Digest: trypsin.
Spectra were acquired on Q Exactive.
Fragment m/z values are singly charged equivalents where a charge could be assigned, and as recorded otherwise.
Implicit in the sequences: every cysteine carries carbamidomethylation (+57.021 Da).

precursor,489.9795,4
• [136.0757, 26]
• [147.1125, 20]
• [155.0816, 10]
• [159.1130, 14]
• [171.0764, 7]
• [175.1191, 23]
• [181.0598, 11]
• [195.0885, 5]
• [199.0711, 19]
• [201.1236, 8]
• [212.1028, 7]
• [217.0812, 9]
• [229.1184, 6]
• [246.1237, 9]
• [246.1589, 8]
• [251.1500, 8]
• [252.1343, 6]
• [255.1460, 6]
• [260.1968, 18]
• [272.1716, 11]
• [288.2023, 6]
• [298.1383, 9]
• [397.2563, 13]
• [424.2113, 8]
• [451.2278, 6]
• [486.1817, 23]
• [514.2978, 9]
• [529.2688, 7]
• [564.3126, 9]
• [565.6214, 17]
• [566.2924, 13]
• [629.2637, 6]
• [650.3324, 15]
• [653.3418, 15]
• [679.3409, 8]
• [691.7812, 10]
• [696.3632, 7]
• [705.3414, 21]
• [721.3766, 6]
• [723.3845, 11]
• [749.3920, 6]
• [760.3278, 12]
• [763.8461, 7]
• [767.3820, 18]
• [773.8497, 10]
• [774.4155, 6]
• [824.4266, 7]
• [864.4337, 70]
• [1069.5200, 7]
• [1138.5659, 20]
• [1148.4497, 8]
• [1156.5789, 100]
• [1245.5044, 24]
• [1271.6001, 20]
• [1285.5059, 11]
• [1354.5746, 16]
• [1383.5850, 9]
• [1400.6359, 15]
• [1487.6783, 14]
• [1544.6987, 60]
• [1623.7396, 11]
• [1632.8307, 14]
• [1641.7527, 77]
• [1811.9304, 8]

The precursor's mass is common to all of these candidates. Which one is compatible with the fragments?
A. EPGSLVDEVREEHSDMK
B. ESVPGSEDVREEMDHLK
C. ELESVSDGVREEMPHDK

B fits best. In terms of matched b and y ions, the counts are 1 for A, 10 for B and 2 for C.

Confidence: 99%
Assignments: 147.1125 is y1, 155.0816 is int(PG), 199.0711 is b2-H2O, 217.0812 is b2, 251.1500 is int(HL), 260.1968 is y2, 298.1383 is b3-H2O, 397.2563 is y3, 486.1817 is int(PGSED), 763.8461 is y13-H2O^2+, 1138.5659 is y9-H2O, 1156.5789 is y9, 1271.6001 is y10, 1400.6359 is y11, 1487.6783 is y12, 1544.6987 is y13, 1623.7396 is y14-H2O, 1641.7527 is y14